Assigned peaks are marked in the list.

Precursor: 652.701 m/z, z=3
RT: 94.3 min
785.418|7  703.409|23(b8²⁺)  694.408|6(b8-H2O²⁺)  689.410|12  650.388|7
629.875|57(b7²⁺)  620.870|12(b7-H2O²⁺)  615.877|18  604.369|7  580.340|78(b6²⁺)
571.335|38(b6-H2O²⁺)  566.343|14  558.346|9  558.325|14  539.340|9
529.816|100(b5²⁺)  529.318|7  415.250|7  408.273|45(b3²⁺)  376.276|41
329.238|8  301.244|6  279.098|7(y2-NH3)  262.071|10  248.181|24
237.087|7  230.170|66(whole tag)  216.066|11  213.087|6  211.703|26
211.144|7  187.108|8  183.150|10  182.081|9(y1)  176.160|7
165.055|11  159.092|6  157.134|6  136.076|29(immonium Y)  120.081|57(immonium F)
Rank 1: [TMT6plex]-K[TMT6plex]LDQDTVFALANY
Chance of being right: 99%
Mods: a TMT 6/10/11-plex tag on the N-terminus and a TMT 6/10/11-plex tag on K1
Matched intensity: 63%
Cleavages seen: 6 of 12
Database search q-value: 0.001
Specificity: one end was not made by the enzyme
Order not shown by the fragments: K1-D3, Q4-D5, A9-N12

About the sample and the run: The origin of the sample is Mus musculus. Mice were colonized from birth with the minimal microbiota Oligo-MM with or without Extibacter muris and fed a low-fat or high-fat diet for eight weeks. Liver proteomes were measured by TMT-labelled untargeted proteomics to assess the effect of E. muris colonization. Sample conditions: material: liver. Peptides were generated by digestion with trypsin. The experiment used Q Exactive HF as its mass spectrometer.